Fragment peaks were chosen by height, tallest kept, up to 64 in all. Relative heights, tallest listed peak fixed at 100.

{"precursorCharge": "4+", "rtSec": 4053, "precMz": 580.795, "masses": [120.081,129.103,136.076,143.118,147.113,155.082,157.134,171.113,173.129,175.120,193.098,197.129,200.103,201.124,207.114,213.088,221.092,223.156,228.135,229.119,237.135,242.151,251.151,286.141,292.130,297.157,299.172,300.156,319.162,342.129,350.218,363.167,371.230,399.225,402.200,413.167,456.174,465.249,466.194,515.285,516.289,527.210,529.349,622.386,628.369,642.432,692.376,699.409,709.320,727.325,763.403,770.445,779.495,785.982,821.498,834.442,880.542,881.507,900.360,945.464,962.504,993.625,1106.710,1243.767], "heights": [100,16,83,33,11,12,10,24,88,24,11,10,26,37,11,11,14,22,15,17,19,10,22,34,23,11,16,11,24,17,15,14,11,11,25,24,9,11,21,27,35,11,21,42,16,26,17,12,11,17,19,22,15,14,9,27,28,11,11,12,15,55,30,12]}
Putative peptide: SINPDEAVAYGAAVQAAILM[Oxidation]GDK
P(correct): 90%
PTMs: oxidation on M20
Elemental formula: C100H162N26O35S
Theoretical neutral mass: 2319.1417 Da
Matched intensity: 47%
Backbone bonds with an ion: 9 of 22
Precursor neutral mass: 2319.151 Da
Order not fixed by the main ion series: S1-I2, N3-A7, V8-V14, G21-D22
Matched peaks:
ion	m/z
y1	147.113
y3	319.162
y4	466.194
y6	692.376
y7	763.403
y8	834.442
y9	962.504
b2	201.124
b7	727.325
y1-H2O	129.103
y4-CH4SO	402.200
y5-CH4SO	515.285
y6-CH4SO	628.369
y7-CH4SO	699.409
y8-CH4SO	770.445
y9-NH3	945.464
b3-H2O	297.157
b7-H2O	709.320
a2	173.129
internal-GAA	200.103
internal-AVA	242.151
internal-AYG	292.130
internal-AVQ	299.172
internal-EAV	300.156
internal-PDE	342.129
internal-AYGA	363.167
internal-PDEA	413.167
internal-NPDE	456.174
imm Y	136.076

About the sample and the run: The sample originates from Homo sapiens. Sample conditions: strain: HEK293T; material: cells; genotype: Flag-YAP with HA-TAK1 overexpression; extract: anti-Flag immunoprecipitate (YAP). The proteins underwent trypsin digestion. The mass spectrometer used was LTQ Orbitrap Elite, with HCD as the fragmentation method.